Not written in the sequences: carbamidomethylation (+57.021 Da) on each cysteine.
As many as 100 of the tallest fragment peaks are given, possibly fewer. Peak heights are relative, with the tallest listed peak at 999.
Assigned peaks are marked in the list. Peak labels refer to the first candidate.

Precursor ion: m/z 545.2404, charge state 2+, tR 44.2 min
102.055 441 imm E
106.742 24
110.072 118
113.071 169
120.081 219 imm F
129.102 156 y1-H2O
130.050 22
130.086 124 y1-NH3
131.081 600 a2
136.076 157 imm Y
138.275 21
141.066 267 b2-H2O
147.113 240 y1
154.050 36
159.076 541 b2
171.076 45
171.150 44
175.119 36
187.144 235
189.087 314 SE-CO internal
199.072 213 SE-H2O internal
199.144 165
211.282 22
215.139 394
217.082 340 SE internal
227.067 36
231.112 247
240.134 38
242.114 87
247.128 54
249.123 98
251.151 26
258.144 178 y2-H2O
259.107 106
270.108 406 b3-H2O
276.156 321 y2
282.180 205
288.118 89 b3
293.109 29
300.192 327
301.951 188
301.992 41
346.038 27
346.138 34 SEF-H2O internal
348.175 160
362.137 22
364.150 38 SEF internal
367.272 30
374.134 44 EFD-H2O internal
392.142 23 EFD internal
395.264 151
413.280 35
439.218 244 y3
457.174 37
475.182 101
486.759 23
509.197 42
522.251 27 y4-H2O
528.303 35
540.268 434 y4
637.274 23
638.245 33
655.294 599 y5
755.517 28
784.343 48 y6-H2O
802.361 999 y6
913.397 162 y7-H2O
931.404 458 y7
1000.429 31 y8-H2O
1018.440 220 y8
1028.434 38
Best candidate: ASEFDTYEK - 99%
PTMs: none; Monoisotopic mass: 1088.4662 Da; Intensity explained: 69%; Backbone bonds with an ion: 8 of 8; Residues the ladder does not order: none

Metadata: The biological material was derived from Arabidopsis thaliana. Recorded for this sample: strain: Columbia-0; genotype: wild type. The digest was prepared with trypsin. Measured on Q Exactive HF (HCD).